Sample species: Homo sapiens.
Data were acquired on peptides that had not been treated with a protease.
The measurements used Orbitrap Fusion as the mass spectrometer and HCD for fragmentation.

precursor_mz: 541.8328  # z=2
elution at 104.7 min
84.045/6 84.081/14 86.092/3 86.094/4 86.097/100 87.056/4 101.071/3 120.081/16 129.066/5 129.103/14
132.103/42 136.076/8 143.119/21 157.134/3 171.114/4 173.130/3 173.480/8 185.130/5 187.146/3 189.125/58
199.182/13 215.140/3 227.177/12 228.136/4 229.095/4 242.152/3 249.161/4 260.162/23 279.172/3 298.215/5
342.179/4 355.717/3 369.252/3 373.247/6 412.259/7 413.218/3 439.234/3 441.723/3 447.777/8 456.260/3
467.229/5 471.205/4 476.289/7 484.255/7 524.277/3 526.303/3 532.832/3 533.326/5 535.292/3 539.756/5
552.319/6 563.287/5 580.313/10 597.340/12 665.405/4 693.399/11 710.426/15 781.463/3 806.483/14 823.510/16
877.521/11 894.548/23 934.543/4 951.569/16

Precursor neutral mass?
A neutral mass of 1081.651 Da follows from (m/z − 1.00728) × 2.

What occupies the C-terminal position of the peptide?
The residue is leucine or isoleucine (L/I).

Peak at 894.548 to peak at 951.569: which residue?
A difference of 57.021 is observed; it matches glycine (G), residue mass 57.021.

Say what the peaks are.
132.103 [y1] | 189.125 [y2] | 260.162 [y3] | 373.247 [y4] | 227.177 [b2] | 298.215 [b3] | 369.252 [b4] | 597.340 [b6] | 710.426 [b7] | 823.510 [b8] | 894.548 [b9] | 951.569 [b10] | 171.114 [y2-H2O] | 242.152 [y3-H2O] | 580.313 [b6-NH3] | 693.399 [b7-NH3] | 806.483 [b8-NH3] | 877.521 [b9-NH3] | 934.543 [b10-NH3] | 199.182 [a2] | 532.832 [precursor-H2O²⁺] | 533.326 [precursor-NH3²⁺] | 101.071 [AG-CO internal] | 129.066 [AG internal] | 157.134 [LA-CO internal] | 185.130 [LA internal] | 228.136 [NL internal] | 229.095 [NN internal] | 342.179 [NNL internal] | 412.259 [NLLA internal] | 413.218 [ANNL internal] | 86.097 [imm(L/I)] | 87.056 [imm(N)]

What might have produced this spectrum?
LLAANNLLAGL
Probability: 0.99

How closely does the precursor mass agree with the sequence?
The error is +1.4 ppm relative to the theoretical m/z of 541.8320.

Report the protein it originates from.
Glyoxylate reductase/hydroxypyruvate reductase (GRHPR, Q9UBQ7), residues 307 to 317.

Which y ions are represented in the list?
y1, y2, y3 and y4.